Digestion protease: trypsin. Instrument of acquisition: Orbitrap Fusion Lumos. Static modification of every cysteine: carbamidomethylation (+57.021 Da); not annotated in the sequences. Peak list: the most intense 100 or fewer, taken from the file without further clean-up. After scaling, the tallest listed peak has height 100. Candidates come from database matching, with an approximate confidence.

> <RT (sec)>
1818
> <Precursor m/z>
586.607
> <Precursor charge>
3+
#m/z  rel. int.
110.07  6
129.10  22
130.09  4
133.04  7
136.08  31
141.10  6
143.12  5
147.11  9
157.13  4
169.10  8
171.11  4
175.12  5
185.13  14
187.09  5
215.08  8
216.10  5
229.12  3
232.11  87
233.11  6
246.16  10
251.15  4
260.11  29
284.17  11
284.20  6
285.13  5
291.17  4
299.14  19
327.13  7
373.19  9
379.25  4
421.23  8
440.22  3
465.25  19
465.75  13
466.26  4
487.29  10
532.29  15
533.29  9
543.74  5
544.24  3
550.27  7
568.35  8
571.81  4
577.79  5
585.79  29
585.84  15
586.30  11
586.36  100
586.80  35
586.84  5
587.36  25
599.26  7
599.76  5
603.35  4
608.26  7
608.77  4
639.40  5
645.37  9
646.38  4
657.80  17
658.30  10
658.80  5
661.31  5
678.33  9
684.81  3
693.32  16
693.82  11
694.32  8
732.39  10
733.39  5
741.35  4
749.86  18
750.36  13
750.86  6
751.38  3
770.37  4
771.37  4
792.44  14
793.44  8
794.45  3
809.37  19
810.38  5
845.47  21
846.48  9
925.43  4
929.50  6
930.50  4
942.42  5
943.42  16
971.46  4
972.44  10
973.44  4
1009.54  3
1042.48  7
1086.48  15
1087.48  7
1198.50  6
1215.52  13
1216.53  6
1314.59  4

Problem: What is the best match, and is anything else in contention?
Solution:
1) CVIAVENYMQEHHK [firm, 99%]

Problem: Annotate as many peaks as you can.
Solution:
immonium H 110.07
y1-H2O 129.10
y1-NH3 130.09
a1 133.04
immonium Y 136.08
AV-CO internal 143.12
y1 147.11
IA-CO internal 157.13
AV internal 171.11
IA internal 185.13
VE internal 229.12
a2 232.11
a2 M+1 233.11
b2 260.11
y2 284.17
VIA internal 284.20
b3 373.19
y3 421.23
y8^2 543.74
y8^2 M+1 544.24
y4 550.27
y9-H2O^2 599.26
y9-H2O^2 M+1 599.76
y9^2 608.26
y9^2 M+1 608.77
y10^2 657.80
y10^2 M+1 658.30
y10^2 M+2 658.80
y5-NH3 661.31
y5 678.33
y11-NH3^2 684.81
y11^2 693.32
y11^2 M+1 693.82
y11^2 M+2 694.32
y12-NH3^2 741.35
y12^2 749.86
y12^2 M+1 750.36
y12^2 M+2 750.86
y6 809.37
y6 M+1 810.38
y7 972.44
y7 M+1 973.44
y8 1086.48
y8 M+1 1087.48
y9-NH3 1198.50
y9 1215.52
y9 M+1 1216.53
y10 1314.59
Probable co-eluting peptide: KIHFLPPYR [z=2] - y1 175.12, b3 379.25, y4 532.29, b5 639.40, y5 645.37, y6 792.44, y7 929.50